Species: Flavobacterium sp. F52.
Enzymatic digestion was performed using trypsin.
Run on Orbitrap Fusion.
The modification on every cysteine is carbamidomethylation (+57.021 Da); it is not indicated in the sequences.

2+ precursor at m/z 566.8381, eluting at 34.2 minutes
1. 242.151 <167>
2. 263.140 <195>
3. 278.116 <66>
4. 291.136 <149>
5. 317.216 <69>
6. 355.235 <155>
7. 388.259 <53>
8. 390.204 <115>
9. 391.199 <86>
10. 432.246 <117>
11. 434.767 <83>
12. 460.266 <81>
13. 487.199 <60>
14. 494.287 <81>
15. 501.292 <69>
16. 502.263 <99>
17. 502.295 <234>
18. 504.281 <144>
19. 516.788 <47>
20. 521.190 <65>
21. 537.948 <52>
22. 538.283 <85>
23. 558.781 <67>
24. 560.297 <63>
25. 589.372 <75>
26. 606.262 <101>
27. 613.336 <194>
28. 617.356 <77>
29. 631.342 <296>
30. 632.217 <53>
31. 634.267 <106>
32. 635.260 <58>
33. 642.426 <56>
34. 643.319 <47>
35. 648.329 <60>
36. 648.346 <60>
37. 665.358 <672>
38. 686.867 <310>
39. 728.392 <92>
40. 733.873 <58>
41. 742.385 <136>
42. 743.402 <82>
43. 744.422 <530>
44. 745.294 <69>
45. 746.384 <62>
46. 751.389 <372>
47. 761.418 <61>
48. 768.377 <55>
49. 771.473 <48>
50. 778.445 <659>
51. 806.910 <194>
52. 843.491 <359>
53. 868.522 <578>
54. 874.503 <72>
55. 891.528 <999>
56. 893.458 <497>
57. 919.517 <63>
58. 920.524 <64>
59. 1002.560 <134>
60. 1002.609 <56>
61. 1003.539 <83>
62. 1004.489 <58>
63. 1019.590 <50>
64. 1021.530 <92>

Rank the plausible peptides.
LQLIYNLQK, very strong, 99%

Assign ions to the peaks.
ion	m/z
y(3)	388.26
y(4)	502.30
y(5)	665.36
y(6)	778.45
y(7)	891.53
y(8)	1019.59
b(2)	242.15
b(3)	355.24
y(5)-NH3	648.33
y(6)-NH3	761.42
y(7)-NH3	874.50
y(8)-NH3	1002.56
b(6)-NH3	728.39
internal-IYN	391.20
internal-LIYN	504.28

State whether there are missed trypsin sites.
No.

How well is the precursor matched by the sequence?
Referenced to the computed m/z of 566.8399, the error is -3.1 ppm.

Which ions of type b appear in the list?
b2 and b3.